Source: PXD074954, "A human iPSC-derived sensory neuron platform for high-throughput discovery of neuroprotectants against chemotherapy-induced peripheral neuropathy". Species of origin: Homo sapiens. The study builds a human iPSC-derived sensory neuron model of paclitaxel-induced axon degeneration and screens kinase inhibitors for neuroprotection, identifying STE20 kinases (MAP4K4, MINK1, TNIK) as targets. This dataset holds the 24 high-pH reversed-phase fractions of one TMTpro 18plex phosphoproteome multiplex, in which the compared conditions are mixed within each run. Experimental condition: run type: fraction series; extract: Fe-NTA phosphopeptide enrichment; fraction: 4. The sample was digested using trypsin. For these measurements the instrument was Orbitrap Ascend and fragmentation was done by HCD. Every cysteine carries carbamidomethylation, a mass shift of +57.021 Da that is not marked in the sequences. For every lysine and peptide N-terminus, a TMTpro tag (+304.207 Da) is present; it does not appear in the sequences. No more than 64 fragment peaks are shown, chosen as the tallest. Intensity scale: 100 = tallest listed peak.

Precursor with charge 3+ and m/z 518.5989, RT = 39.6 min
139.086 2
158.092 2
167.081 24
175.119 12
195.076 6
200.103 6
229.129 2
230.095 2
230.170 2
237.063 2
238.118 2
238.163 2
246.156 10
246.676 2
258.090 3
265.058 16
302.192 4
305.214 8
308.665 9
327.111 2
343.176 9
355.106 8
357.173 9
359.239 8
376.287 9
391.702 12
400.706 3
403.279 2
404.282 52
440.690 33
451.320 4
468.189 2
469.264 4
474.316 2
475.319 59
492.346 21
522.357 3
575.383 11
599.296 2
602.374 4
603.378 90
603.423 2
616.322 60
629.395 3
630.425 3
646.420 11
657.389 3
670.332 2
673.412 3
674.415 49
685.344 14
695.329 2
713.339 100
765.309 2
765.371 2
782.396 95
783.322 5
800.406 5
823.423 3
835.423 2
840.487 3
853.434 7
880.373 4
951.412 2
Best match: VAQAPS(+79.97)PCIAR
Estimated probability: 0.99
Modified residues: phosphorylation on S6
Calculated mass: 1552.7758 Da
Error: -0.6 ppm
Explained intensity: 72%
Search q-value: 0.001
Organism: Homo sapiens
Assigned peaks: 175.119 (y1), 246.156 (y2), 359.239 (y3), 616.322 (y5), 308.665 (y5++), 783.322 (y6), 880.373 (y7), 440.690 (y7++), 951.412 (y8), 404.282 (b1), 475.319 (b2), 603.378 (b3), 674.415 (b4), 158.092 (y1-NH3), 229.129 (y2-NH3), 599.296 (y5-NH3), 685.344 (y6-H3PO4), 765.309 (y6-H2O), 343.176 (y6-H3PO4++), 782.396 (y7-H3PO4), 391.702 (y7-H3PO4++), 853.434 (y8-H3PO4), 657.389 (b4-NH3), 840.487 (b6-H3PO4), 376.287 (a1), 575.383 (a3), 646.420 (a4), 200.103 (AQ internal), 230.095 (PC-CO internal), 237.063 (PS(+79.97)-CO internal), 258.090 (PC internal), 265.058 (PS(+79.97) internal), 305.214 (cleaved tag)